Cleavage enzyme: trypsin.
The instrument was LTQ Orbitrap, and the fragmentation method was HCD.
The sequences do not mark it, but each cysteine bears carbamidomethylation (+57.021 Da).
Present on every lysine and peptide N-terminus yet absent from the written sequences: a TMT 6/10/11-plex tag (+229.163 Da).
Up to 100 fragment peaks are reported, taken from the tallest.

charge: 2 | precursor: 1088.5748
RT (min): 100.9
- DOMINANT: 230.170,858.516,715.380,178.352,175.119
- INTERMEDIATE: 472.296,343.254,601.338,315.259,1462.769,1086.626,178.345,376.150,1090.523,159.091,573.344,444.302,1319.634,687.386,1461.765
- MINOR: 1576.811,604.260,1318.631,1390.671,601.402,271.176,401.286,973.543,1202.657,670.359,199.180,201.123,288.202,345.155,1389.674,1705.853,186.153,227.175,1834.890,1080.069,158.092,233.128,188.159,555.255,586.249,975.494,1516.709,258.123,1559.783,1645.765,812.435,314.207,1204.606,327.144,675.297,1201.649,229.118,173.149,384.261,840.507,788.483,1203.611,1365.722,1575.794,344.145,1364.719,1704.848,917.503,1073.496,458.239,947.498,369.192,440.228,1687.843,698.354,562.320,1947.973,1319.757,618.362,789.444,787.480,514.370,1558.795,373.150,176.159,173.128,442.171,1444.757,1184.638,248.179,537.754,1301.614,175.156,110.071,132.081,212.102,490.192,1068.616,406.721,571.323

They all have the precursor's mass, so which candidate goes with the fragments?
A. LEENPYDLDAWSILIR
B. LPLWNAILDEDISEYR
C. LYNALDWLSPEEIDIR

Candidate A, LEENPYDLDAWSILIR. The b and y ions that match come to 23 for A, 2 for B and 3 for C.

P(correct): 0.99
Matched peaks: 175.119 is y1, 288.202 is y2, 401.286 is y3, 514.370 is y4, 601.402 is y5, 787.480 is y6, 858.516 is y7, 973.543 is y8, 1086.626 is y9, 1201.649 is y10, 1364.719 is y11, 1461.765 is y12, 1704.848 is y14, 343.254 is b1, 472.296 is b2, 601.338 is b3, 715.380 is b4, 812.435 is b5, 975.494 is b6, 1090.523 is b7, 1203.611 is b8, 1318.631 is b9, 1389.674 is b10, 158.092 is y1-NH3, 271.176 is y2-NH3, 384.261 is y3-NH3, 840.507 is y7-H2O, 1068.616 is y9-H2O, 1184.638 is y10-NH3, 1558.795 is y13-NH3, 1687.843 is y14-NH3, 698.354 is b4-NH3, 1073.496 is b7-NH3, 1301.614 is b9-NH3, 1645.765 is b12-NH3, 315.259 is a1, 444.302 is a2, 573.344 is a3, 687.386 is a4, 947.498 is a6, 1080.069 is precursor-NH3^2, 173.128 is int(SI-CO), 199.180 is int(IL-CO), 201.123 is int(SI), 212.102 is int(NP), 227.175 is int(IL), 229.118 is int(DL), 258.123 is int(AW), 314.207 is int(SIL), 327.144 is int(AWS-H2O), 344.145 is int(DLD), 345.155 is int(AWS), 373.150 is int(DAW), 376.150 is int(PYD), 458.239 is int(AWSI), 490.192 is int(NPYD), 604.260 is int(PYDLD), 675.297 is int(PYDLDA), 159.091 is imm. W, 230.170 is tag ion, 1204.606 is b8 iso1, 1319.634 is b9 iso1, 1365.722 is y11 iso1, 1390.671 is b10 iso1, 1705.853 is y14 iso1